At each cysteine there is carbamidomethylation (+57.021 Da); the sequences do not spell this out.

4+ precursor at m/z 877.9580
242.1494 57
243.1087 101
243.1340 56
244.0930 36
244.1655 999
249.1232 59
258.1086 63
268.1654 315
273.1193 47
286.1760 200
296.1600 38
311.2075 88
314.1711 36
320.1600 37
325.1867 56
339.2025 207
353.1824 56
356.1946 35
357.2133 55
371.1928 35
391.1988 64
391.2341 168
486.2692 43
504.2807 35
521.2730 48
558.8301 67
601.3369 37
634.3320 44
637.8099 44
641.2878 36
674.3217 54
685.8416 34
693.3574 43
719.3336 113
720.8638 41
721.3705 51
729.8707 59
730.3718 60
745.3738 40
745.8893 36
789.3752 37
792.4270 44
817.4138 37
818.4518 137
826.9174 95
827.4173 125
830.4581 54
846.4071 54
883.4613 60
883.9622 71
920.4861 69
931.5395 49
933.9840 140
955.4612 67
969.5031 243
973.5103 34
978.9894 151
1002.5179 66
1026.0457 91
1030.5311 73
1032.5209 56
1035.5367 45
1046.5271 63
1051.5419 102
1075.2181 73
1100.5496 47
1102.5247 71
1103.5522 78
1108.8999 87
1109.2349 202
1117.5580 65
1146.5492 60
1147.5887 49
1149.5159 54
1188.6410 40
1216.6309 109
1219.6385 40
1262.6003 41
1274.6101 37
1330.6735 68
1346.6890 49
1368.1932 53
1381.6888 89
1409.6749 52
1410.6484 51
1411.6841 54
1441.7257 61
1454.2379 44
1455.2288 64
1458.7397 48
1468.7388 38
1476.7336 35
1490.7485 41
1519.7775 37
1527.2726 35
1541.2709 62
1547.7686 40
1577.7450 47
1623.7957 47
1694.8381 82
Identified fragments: 244.1655 y2 +PK; 391.2341 y3 +F; 558.8301 y10++; 826.9174 y14++; 883.4613 y15++ +L; 933.9840 y16++ +T; 969.5031 y17++ +A; 1026.0457 y18++ +L; 973.5103 y26+++; 1051.5419 y28+++ +FS; 1075.2181 y29+++ +A; 1108.8999 y30+++ +T; 286.1760 b3 +ALT; 357.2133 b4 +A; 504.2807 b5 +F; 818.4518 b8 +SAR; 1030.5311 b10 +PD; 1117.5580 b11 +S; 1216.6309 b12 +V; 1330.6735 b13 +N; 1458.7397 b14 +Q; 729.8707 b14++; 601.3369 y5-NH3; 268.1654 b3-H2O; 339.2025 b4-H2O; 486.2692 b5-H2O; 720.8638 b14-H2O++; 920.4861 b18-NH3++; 1188.6410 a12; 242.1494 int QL; 243.1087 int NQ; 320.1600 int TAF; 356.1946 int NQL; 641.2878 int PDSVNQ; 721.3705 b14-H2O++ isotope; 730.3718 b14++ isotope; 827.4173 y14++ isotope; 883.9622 y15++ isotope; 1109.2349 y30+++ isotope
Candidate: ALTAFSARPDSVNQLATLYEEDRAGTINLFPK (confidence 0.99)
Modifications: none
Share of listed intensity explained: 58%
Bond coverage: 18 of 31
Protein match: Exported protein (VSAL_I1433, B6EKU5)
Neutral mass: 3507.803 Da
Stretches of unproven order: A1-L2, A7-R8, P9-D10, Y19-D22, R23-L29, P31-K32

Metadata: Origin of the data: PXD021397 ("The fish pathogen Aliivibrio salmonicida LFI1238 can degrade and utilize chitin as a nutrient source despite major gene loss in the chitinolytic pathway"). Sample organism: Aliivibrio salmonicida LFI1238. Sample details: strain: LFI1238; medium: minimal medium with 1% beta-chitin as sole carbon source; time: mid-exponential phase. Protein digestion was performed with trypsin. Which instrument and fragmentation? Q Exactive and HCD.